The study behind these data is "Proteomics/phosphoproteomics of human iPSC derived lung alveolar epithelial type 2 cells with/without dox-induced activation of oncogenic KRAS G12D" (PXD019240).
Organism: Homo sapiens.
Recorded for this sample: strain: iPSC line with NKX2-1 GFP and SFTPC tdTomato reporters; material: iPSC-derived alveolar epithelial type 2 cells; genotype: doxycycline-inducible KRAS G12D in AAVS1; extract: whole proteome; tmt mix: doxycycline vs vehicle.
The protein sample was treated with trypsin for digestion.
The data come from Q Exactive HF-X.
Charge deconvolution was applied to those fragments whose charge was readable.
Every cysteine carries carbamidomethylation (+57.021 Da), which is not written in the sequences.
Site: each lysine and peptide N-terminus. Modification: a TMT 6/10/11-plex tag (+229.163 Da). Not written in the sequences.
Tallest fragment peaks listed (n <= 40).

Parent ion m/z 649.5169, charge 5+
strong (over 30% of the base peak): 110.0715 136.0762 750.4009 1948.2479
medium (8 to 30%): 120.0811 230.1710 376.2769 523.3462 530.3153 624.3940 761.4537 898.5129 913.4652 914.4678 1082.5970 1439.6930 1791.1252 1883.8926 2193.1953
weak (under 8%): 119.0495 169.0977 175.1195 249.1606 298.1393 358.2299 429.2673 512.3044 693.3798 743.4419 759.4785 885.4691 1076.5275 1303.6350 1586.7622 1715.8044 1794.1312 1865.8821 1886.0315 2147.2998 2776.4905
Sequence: QATYGYYLGNPAEFHDSSDHHTFK
Estimated probability: 99%
Alternative assignments: nothing close
Elemental formula: C142[13C]8H209N35[15N]2O44; Calculated monoisotopic mass: 3242.5463 Da; Intensity explained: 68%; Bonds covered: 16 of 23; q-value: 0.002; Residues whose order the peaks leave open: L8-N10, P11-A12, H15-D19
Annotated peaks: 376.2769 (y1), 523.3462 (y2), 624.3940 (y3), 761.4537 (y4), 898.5129 (y5), 1439.6930 (y10), 1586.7622 (y11), 1715.8044 (y12), 1883.8926 (y14), 358.2299 (b1), 429.2673 (b2), 530.3153 (b3), 693.3798 (b4), 750.4009 (b5), 913.4652 (b6), 1076.5275 (b7), 743.4419 (y4-H2O), 1865.8821 (y14-H2O), 512.3044 (b3-H2O), 885.4691 (a6), 169.0977 (internal PA), 298.1393 (internal PAE), 110.0715 (Imm-H), 120.0811 (Imm-F), 136.0762 (Imm-Y), 230.1710 (cleaved tag)